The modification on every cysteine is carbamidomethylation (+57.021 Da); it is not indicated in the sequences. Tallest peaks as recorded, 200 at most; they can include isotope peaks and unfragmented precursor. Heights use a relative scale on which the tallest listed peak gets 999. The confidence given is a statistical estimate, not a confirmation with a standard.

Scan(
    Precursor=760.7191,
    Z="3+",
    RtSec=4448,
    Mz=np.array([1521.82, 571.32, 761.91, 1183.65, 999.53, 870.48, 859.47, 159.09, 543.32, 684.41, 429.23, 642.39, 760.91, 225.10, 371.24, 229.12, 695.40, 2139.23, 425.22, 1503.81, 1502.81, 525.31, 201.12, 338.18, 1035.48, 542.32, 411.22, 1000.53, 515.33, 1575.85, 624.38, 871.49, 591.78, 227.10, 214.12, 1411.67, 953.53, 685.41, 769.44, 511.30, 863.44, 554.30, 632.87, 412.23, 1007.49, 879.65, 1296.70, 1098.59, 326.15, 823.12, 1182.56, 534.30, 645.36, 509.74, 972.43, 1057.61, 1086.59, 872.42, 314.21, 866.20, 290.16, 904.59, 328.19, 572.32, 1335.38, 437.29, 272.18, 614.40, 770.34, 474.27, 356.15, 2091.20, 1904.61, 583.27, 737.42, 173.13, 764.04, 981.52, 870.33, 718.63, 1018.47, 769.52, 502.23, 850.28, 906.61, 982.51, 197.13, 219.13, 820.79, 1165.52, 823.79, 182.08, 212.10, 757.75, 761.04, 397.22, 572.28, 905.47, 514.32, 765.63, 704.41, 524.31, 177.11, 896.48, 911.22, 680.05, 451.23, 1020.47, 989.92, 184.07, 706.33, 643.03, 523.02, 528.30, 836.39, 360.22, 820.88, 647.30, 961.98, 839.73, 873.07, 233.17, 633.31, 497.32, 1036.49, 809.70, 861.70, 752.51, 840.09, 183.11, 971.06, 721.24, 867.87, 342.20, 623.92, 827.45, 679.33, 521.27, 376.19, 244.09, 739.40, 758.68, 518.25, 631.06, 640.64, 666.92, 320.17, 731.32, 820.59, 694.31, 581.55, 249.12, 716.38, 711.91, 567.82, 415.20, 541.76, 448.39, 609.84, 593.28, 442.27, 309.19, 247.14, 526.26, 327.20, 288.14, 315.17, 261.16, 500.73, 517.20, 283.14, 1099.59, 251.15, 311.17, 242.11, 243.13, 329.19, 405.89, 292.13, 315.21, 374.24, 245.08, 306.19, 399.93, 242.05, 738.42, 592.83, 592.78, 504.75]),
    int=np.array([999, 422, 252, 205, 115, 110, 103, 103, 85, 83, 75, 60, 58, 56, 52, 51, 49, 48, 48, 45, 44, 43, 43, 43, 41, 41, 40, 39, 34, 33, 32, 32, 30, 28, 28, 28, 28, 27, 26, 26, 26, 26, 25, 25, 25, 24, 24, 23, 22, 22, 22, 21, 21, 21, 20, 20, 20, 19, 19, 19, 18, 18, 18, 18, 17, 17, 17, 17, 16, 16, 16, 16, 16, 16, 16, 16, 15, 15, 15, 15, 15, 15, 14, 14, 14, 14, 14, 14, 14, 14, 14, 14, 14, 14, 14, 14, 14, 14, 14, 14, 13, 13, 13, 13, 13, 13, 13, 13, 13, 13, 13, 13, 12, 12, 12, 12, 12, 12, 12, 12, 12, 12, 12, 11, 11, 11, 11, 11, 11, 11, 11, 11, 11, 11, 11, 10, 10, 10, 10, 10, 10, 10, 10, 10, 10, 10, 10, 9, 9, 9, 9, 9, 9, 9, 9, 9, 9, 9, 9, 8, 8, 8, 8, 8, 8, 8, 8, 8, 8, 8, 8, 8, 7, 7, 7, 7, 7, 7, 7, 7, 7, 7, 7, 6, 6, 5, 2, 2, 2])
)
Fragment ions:
imm W	159.09
b2	214.12
internal PNN	326.15
y3	360.22
internal FVE	376.19
internal VEW	415.20
internal PNNV	425.22
y4	474.27
b9-NH3++	509.74
b9++	518.25
y5-NH3	554.30
y5	571.32
y5 isotope	572.32
b10-NH3++	583.27
b10++	591.78
y6	684.41
y6 isotope	685.41
y7	870.48
y7 isotope	871.49
b8	872.42
y8-H2O	981.52
y8-NH3	982.51
y8	999.53
y8 isotope	1000.53
a9	1007.49
b9-NH3	1018.47
b9	1035.48
b9 isotope	1036.49
y9	1098.59
y9 isotope	1099.59
b10-NH3	1165.52
b10	1182.56
Sequence: NVQNKNSSYFVEWIPNNVK (0.99)
Modifications: none | Calculated mass: 2279.1335 Da | Backbone bonds with an ion: 10 of 18 | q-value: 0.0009 | Observed mass: 2279.135 Da | Order not fixed by the main ion series: N1-V2, Q3-S8, N17-K19

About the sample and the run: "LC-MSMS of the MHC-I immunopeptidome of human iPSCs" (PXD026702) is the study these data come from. The sample derives from Homo sapiens. Digestion protocol: none (no protease). Instrument: Q Exactive HF.